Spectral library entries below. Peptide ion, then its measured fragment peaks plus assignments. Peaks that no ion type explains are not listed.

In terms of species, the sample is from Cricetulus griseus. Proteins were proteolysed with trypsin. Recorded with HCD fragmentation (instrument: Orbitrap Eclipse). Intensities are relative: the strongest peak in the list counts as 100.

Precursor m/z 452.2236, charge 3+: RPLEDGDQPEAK
145.061 6 = internal DG-28, 147.112 28 = y1
173.055 7 = internal DG, 175.118 10 = b3-18^2+
215.139 8 = internal LE-28, 218.149 45 = y2
222.626 21 = y4^2+, 227.103 11 = internal PE
243.134 5 = internal LE, 244.093 8 = internal DQ
254.161 26 = b2, 277.650 8 = y5-18^2+
288.079 5 = internal DGD, 298.140 9 = internal PEA
329.182 18 = y3-18, 347.190 12 = y3
367.245 47 = b3, 392.186 10 = b7^2+
444.244 100 = y4, 496.285 30 = b4
554.285 8 = y5-18, 555.276 38 = y5-17
572.305 8 = y5, 593.306 6 = b5-18
611.312 19 = b5, 650.321 9 = b6-18
668.335 17 = b6, 744.347 9 = y7
765.351 18 = b7-18, 783.361 40 = b7
859.374 10 = y8
Match confidence: 0.99

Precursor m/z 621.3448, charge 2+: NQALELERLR
129.113 4 = Imm-R, 175.119 6 = y1
243.109 6 = b2, 297.119 12 = b3-17
314.145 77 = b3, 399.235 38 = y6-18^2+
410.200 10 = b4-17, 427.229 53 = b4
512.321 5 = internal LERL, 534.287 11 = b9^2+
556.273 9 = b5, 669.351 5 = b6
815.459 100 = y6, 928.551 21 = y7
Match confidence: 0.90